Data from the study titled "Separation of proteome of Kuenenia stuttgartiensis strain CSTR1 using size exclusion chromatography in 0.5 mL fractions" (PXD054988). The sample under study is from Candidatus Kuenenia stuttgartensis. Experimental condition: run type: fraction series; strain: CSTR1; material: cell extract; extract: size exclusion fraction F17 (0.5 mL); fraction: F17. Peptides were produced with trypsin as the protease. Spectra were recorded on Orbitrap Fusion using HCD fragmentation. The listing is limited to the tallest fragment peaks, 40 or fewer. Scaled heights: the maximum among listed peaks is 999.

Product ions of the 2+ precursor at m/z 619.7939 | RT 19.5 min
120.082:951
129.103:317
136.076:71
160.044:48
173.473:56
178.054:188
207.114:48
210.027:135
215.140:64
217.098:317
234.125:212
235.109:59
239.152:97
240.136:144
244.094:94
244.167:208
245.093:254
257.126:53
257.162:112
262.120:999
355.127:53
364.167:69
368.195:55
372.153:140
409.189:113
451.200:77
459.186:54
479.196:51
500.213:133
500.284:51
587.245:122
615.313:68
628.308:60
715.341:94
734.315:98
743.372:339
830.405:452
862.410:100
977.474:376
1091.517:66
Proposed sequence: FNFSGADQQKP 99%
Mods: none; Calculated monoisotopic mass: 1237.5728 Da; Matched intensity: 71%; Protein: Energy-dependent translational throttle protein EttA (oleB, Q1Q5R4); Protein's organism: Kuenenia stuttgartiensis; Measured neutral mass: 1237.573 Da; Cleavage: one end was not made by the enzyme; Stretches of unproven order: G5-A6, K10-P11
Fragment matches:
120.082:951 (imm(F))
129.103:317 (none)
136.076:71 (none)
160.044:48 (none)
173.473:56 (none)
178.054:188 (none)
207.114:48 (int. FS-CO)
210.027:135 (none)
215.140:64 (none)
217.098:317 (int. FS-H2O)
234.125:212 (a2)
235.109:59 (int. FS)
239.152:97 (none)
240.136:144 (none)
244.094:94 (int. DQ)
244.167:208 (y2)
245.093:254 (b2-NH3)
257.126:53 (int. QQ)
257.162:112 (int. QK)
262.120:999 (b2)
355.127:53 (none)
364.167:69 (none)
368.195:55 (none)
372.153:140 (int. DQQ)
409.189:113 (b3)
451.200:77 (none)
459.186:54 (none)
479.196:51 (b4-NH3)
500.213:133 (none)
500.284:51 (y4)
587.245:122 (none)
615.313:68 (y5)
628.308:60 (none)
715.341:94 (none)
734.315:98 (none)
743.372:339 (y7)
830.405:452 (y8)
862.410:100 (none)
977.474:376 (y9)
1091.517:66 (y10)